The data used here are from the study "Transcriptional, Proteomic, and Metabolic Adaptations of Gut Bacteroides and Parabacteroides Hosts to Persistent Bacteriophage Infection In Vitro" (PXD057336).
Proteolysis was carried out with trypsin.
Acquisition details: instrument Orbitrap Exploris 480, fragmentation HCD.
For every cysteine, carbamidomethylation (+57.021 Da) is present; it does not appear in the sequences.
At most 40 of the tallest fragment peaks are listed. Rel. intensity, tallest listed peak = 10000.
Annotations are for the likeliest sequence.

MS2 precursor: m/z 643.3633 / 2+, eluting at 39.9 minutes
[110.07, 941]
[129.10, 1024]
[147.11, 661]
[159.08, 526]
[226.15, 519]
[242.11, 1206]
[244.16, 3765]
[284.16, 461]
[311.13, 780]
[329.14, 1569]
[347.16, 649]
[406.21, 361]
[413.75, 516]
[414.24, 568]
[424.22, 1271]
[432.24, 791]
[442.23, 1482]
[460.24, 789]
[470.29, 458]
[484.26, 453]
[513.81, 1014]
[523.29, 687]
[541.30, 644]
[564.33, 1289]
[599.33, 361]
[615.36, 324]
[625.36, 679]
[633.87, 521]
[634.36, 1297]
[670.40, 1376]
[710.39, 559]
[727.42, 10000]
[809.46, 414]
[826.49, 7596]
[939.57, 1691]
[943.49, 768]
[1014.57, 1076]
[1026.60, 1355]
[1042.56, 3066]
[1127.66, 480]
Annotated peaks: 727.42: y7+, 826.49: y8+, 244.16: y2+, 1042.56: b11+, 939.57: y9+, 329.14: b4-H2O+, 442.23: b5-H2O+, 670.40: y6+, 1026.60: y10+, 634.36: prec-H2O++, 564.33: y11++, 242.11: b3-H2O+, 1014.57: a11+, 129.10: y1-H2O+, 513.81: y10++, 432.24: a5+, 460.24: b5+, 943.49: b10+, 147.11: y1+, 347.16: b4+, 541.30: b6-H2O+, 710.39: y7-NH3+, 159.08: b2+, 226.15: y2-H2O+, 413.75: y8++, 1127.66: y11+, 470.29: y9++, 809.46: y8-NH3+
Likeliest peptide: GTTSLVGGNRVPK - secure, 99%
PTMs: none
Monoisotopic mass: 1284.7150 Da
Protein: Corrinoid adenosyltransferase (DWX27_17050, A0A3E4IQC7)
Protein positions: 11-23
Neutral mass: 1284.712 Da
Order not shown by the fragments: G1-T2, G8-R10